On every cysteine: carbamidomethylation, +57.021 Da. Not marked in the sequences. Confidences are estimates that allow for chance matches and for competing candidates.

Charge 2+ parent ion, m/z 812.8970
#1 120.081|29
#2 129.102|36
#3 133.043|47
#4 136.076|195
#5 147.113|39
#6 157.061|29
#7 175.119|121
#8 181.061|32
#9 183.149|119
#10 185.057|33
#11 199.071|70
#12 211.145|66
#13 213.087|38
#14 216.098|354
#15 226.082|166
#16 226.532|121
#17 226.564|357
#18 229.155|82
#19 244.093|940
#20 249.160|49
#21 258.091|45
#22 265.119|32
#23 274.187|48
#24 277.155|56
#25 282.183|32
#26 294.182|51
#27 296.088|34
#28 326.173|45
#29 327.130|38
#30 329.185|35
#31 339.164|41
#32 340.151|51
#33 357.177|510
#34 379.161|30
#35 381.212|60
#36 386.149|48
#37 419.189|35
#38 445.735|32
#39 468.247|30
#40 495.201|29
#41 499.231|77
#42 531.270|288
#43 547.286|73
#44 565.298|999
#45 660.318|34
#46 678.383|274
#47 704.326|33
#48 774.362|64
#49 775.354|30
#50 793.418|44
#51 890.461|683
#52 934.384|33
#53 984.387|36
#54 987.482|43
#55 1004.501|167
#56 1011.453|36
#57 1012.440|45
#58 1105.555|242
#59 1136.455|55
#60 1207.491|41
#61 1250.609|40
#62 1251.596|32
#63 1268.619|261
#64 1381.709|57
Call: NEIYTNPDIPSSFK (0.99)
Chemical formula: C73H109N17O25
Mass error: +0.9 ppm
Explained intensity: 75%
Bond coverage: 12 of 13
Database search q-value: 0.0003
Source protein: Peptide ABC transporter substrate-binding protein (CBS1_06675, A0ABX5QSF3)
Protein positions: 126-139
Species: Fervidobacterium changbaicum
Cleavage: one end was not made by the enzyme
Annotated peaks: 565.30 (y5), 244.09 (b2), 890.46 (y8), 357.18 (b3), 216.10 (a2), 678.38 (y6), 1268.62 (y11), 1105.56 (y10), 136.08 (imm(Y)), 1004.50 (y9), 226.08 (b2-H2O), 183.15 (int(IP-CO)), 547.29 (y5-H2O), 211.15 (int(IP)), 381.21 (y3), 1381.71 (y12), 277.16 (y2-NH3), 294.18 (y2), 340.15 (b3-NH3), 326.17 (int(PDI)), 793.42 (y7), 987.48 (y9-NH3), 339.16 (b3-H2O), 1250.61 (y11-H2O), 147.11 (y1), 213.09 (int(PD)), 327.13 (int(NPD)), 129.10 (y1-H2O), 329.19 (a3), 445.74 (y8++), 265.12 (int(YT)), 1251.60 (y11-NH3), 468.25 (y4), 379.16 (int(YTN)), 120.08 (imm(F))

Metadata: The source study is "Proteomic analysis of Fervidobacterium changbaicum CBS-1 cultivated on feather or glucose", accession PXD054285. Taxon: Fervidobacterium changbaicum. The sample: strain: CBS-1; genome: CP026721. Proteolysis was carried out with trypsin. Run on Orbitrap Exploris 480.